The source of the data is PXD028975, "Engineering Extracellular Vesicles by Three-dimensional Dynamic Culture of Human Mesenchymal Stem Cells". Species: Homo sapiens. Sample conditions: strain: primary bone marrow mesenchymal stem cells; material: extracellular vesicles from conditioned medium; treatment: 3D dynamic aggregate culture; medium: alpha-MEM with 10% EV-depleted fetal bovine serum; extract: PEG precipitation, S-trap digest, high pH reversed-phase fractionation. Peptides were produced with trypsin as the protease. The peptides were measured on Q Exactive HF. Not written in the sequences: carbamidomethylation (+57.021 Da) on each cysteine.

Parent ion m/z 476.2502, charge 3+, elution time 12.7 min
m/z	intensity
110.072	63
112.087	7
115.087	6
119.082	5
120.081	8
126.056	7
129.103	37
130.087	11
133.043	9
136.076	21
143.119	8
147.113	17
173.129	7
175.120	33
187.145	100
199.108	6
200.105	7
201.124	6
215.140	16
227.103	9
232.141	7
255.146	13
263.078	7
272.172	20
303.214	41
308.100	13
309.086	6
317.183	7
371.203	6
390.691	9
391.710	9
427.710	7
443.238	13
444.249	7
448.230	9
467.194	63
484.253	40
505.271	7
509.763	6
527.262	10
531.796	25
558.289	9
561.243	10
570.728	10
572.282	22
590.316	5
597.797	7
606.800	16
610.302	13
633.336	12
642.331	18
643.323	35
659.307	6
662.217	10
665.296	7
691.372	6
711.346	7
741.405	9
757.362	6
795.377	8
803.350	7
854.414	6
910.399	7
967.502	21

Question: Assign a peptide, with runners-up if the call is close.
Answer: TLSGTPEVHSN[Deamidated]KR
Probability: 99%

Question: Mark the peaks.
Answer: 187.15 (a2) | 110.07 (immonium H) | 303.21 (y2) | 484.25 (y8²⁺) | 175.12 (y1) | 967.50 (y8) | 642.33 (y5) | 215.14 (b2) | 606.80 (y11²⁺) | 741.41 (y6) | 597.80 (y11-H2O²⁺) | 505.27 (y4) | 112.09 (immonium R-NH3) | 371.20 (y6²⁺)

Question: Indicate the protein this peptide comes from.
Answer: Collagen alpha-3(VI) chain (COL6A3, P12111), residues 626 to 638.

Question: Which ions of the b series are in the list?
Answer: b2.

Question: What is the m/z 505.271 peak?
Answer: For m/z 505.271, the assignment is y4: the last 4 residues (SNKR), charge 1+.

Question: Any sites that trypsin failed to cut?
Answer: 1, C-terminal to K12.